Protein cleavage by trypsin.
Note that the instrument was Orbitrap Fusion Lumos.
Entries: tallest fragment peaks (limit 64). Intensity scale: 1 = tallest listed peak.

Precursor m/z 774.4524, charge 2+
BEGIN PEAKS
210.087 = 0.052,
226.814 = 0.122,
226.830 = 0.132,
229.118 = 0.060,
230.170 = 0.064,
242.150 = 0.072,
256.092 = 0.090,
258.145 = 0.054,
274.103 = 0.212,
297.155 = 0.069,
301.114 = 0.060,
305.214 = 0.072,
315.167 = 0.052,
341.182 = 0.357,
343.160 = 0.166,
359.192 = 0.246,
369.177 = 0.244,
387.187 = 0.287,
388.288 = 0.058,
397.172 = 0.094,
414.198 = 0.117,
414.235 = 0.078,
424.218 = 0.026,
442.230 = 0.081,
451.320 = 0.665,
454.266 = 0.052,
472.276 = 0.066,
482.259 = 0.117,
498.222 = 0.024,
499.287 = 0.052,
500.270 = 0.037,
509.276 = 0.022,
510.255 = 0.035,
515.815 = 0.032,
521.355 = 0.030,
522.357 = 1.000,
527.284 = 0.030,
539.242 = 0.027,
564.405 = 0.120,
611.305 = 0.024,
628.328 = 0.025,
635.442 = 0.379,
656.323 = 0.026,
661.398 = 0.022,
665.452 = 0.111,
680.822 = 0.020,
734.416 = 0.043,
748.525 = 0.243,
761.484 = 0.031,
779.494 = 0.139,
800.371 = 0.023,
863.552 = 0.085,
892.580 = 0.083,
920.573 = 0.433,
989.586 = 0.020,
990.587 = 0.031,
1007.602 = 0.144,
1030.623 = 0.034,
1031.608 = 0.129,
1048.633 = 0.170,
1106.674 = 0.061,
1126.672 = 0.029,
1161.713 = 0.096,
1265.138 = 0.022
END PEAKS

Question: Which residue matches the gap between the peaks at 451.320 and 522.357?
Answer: The peaks are 71.037 apart, matching alanine (A) with residue mass 71.037.

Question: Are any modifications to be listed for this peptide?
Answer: Yes, it is modified: a TMTpro tag on K12.

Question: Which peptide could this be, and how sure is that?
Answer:
1. ESGIIQGDLIAK(+304.21) (0.99)

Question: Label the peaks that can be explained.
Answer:
451.320 y1+ +K(+304.21)
522.357 y2+ +A
635.442 y3+ +I
748.525 y4+ +L
863.552 y5+ +D
920.573 y6+ +G
1048.633 y7+ +Q
1161.713 y8+ +I
274.103 b3+ +ESG
387.187 b4+ +I
500.270 b5+ +I
628.328 b6+ +Q
800.371 b8+ +GD
1030.623 y7-H2O+
1031.608 y7-NH3+
515.815 y7-H2O++
256.092 b3-H2O+
369.177 b4-H2O+
482.259 b5-H2O+
611.305 b6-NH3+
359.192 a4+
472.276 a5+
229.118 internal DL
242.150 internal IQ
258.145 internal SGI
301.114 internal QGD
414.198 internal IQGD
305.214 cleaved tag

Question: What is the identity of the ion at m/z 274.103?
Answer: At m/z 274.103: b3+, corresponding to the first 3 residues (ESG), charge 1+.

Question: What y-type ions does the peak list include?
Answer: y1, y2, y3, y4, y5, y6, y7 and y8.

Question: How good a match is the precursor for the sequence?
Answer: The deviation from the calculated m/z of 774.4518 is +0.7 ppm.

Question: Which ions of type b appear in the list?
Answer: b3, b4, b5, b6 and b8.